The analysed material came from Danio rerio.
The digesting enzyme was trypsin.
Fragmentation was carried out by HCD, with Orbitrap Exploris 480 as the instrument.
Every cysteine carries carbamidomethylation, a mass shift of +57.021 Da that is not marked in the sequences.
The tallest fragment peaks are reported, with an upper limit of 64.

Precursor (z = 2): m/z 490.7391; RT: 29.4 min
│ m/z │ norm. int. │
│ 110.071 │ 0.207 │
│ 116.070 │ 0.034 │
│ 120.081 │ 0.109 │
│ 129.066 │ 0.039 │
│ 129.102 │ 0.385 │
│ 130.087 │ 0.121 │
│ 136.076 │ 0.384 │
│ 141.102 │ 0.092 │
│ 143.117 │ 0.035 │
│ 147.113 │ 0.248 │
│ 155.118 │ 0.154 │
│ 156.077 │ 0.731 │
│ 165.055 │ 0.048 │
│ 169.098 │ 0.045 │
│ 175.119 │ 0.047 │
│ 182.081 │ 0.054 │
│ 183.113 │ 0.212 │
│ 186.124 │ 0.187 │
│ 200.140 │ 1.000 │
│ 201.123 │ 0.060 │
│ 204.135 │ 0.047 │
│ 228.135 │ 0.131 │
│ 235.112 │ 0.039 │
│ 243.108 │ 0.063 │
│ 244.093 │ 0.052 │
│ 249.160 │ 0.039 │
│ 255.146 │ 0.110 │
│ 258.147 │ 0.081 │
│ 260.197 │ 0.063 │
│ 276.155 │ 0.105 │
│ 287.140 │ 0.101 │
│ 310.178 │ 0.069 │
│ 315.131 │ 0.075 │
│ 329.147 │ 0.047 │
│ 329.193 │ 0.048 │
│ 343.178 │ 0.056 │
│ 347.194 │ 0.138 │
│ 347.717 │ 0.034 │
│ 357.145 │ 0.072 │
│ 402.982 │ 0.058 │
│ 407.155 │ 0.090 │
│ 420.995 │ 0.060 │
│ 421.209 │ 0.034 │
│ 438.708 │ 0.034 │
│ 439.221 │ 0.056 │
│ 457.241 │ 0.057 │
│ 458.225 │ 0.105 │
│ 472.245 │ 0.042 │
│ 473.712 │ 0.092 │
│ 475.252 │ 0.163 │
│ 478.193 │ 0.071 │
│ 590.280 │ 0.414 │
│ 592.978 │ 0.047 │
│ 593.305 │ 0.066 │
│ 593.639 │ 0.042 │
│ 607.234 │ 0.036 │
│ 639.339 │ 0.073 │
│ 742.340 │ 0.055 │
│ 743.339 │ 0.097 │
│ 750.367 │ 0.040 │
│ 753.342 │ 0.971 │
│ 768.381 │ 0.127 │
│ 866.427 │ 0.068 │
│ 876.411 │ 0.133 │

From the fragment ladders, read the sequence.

The neutral mass is 979.464 Da for the 2+ precursor at m/z 490.7391.

y series, read from the C-terminus, beginning at water plus a proton (19.018):
y1 147.113: +128.095 = K
y2 276.155: +129.042 = E
y3 347.194: +71.039 = A
y4 475.252: +128.058 = Q
y5 590.280: +115.028 = D
y6 753.342: +163.062 = Y
y7 866.427: +113.085 = L/I
MH+ minus the last y ion: 114.04 = N

Peptide: NLYDQAEK | calculated mass: 979.461 Da. The mass differences alone cannot distinguish L from I.

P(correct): 0.99
Ion assignments: 200.140 -> a2, 753.342 -> y6, 590.280 -> y5, 129.102 -> y1-H2O, 136.076 -> imm Y, 147.113 -> y1, 475.252 -> y4, 347.194 -> y3, 228.135 -> b2, 130.087 -> y1-NH3, 458.225 -> y4-NH3, 276.155 -> y2, 407.155 -> internal-YDQ, 258.147 -> y2-H2O, 315.131 -> internal-DQA, 478.193 -> internal-YDQA, 866.427 -> y7, 457.241 -> y4-H2O, 244.093 -> internal-DQ, 329.147 -> internal-QAE